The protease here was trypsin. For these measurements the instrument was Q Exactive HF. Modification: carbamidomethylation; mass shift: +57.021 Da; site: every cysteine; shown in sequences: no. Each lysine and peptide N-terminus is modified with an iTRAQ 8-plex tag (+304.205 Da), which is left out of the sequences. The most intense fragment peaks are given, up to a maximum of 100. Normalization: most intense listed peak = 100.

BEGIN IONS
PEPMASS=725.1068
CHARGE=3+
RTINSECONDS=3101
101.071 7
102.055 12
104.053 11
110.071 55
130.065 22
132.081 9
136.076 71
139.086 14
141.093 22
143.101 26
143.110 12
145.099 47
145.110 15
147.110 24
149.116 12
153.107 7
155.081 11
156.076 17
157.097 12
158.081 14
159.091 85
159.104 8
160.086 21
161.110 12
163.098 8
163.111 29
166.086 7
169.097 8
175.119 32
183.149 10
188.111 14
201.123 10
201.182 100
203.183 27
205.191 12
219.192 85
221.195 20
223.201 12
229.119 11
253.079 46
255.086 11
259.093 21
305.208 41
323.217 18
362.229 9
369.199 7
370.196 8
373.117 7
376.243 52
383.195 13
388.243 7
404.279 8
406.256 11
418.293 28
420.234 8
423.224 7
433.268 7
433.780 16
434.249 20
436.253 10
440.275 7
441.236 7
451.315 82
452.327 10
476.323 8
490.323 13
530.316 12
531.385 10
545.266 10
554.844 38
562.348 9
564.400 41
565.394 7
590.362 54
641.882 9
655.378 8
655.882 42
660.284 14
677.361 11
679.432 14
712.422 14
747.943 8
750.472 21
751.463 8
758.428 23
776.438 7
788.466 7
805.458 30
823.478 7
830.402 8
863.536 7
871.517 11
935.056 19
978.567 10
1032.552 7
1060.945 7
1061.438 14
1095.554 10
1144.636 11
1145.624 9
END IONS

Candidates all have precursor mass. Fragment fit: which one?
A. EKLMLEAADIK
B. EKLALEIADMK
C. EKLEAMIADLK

Choose C, EKLEAMIADLK.

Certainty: very strong
Fragment matches: immonium E at 102.06 | immonium M at 104.05 | a1 at 406.26 | b2^2+ at 433.78 | b1 at 434.25 | y1 at 451.32 | b3^2+ at 490.32 | b4^2+ at 554.84 | y2 at 564.40 | b5^2+ at 590.36 | b6^2+ at 655.88 | y3 at 679.43 | b7^2+ at 712.42 | b8^2+ at 747.94 | y4 at 750.47 | b9^2+ at 805.46 | y5 at 863.54